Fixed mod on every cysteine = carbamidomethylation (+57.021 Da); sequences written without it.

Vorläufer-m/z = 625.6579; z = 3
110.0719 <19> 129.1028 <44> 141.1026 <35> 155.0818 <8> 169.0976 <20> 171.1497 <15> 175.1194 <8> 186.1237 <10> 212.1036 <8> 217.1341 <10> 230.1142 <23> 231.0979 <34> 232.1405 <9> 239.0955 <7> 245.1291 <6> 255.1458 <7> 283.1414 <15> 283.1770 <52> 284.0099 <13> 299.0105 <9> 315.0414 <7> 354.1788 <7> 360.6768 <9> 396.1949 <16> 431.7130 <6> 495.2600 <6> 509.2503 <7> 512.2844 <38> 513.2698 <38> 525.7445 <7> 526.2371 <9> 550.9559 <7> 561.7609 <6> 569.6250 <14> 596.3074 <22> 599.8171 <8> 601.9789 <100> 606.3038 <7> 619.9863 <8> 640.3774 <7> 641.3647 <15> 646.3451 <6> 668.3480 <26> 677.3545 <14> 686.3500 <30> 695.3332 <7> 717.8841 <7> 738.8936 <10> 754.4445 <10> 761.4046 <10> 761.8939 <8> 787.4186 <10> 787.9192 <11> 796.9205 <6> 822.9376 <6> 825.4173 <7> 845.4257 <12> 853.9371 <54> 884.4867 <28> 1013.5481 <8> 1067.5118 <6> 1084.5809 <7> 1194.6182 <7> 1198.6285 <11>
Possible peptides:
1) APGGASVHNAMQLKPGKPN[Deamidated]	0.98
Mods: deamidation on N19 | Chemical formula: C80H131N25O25S | Calculated mass: 1873.9469 Da | Precursor mass error: +2.7 ppm | Cleavages seen: 13 of 18 | Order not fixed by the main ion series: M11-Q12, P15-K17, P18-N19
Ion assignments:
110.0719 <19> [H immonium] 129.1028 <44> [?] 141.1026 <35> [a2] 155.0818 <8> [?] 169.0976 <20> [b2] 171.1497 <15> [?] 175.1194 <8> [?] 186.1237 <10> [?] 212.1036 <8> [internal PGG] 217.1341 <10> [?] 230.1142 <23> [?] 231.0979 <34> [y2] 232.1405 <9> [?] 239.0955 <7> [?] 245.1291 <6> [?] 255.1458 <7> [a4] 283.1414 <15> [b4] 283.1770 <52> [internal KPG] 284.0099 <13> [?] 299.0105 <9> [?] 315.0414 <7> [?] 354.1788 <7> [b5] 360.6768 <9> [?] 396.1949 <16> [b9++] 431.7130 <6> [b10++] 495.2600 <6> [?] 509.2503 <7> [?] 512.2844 <38> [?] 513.2698 <38> [y5] 525.7445 <7> [?] 526.2371 <9> [?] 550.9559 <7> [?] 561.7609 <6> [?] 569.6250 <14> [y17+++] 596.3074 <22> [?] 599.8171 <8> [y11++] 601.9789 <100> [y18+++] 606.3038 <7> [?] 619.9863 <8> [precursor-NH3+++] 640.3774 <7> [?] 641.3647 <15> [y6] 646.3451 <6> [?] 668.3480 <26> [y12++] 677.3545 <14> [?] 686.3500 <30> [?] 695.3332 <7> [?] 717.8841 <7> [y13++] 738.8936 <10> [?] 754.4445 <10> [y7] 761.4046 <10> [y14++] 761.8939 <8> [?] 787.4186 <10> [?] 787.9192 <11> [y15-H2O++] 796.9205 <6> [y15++] 822.9376 <6> [b17++] 825.4173 <7> [?] 845.4257 <12> [y17-NH3++] 853.9371 <54> [y17++] 884.4867 <28> [?] 1013.5481 <8> [y9] 1067.5118 <6> [?] 1084.5809 <7> [y10] 1194.6182 <7> [?] 1198.6285 <11> [y11]

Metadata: The sample analysed here came from Homo sapiens. The experiment used HCD for fragmentation.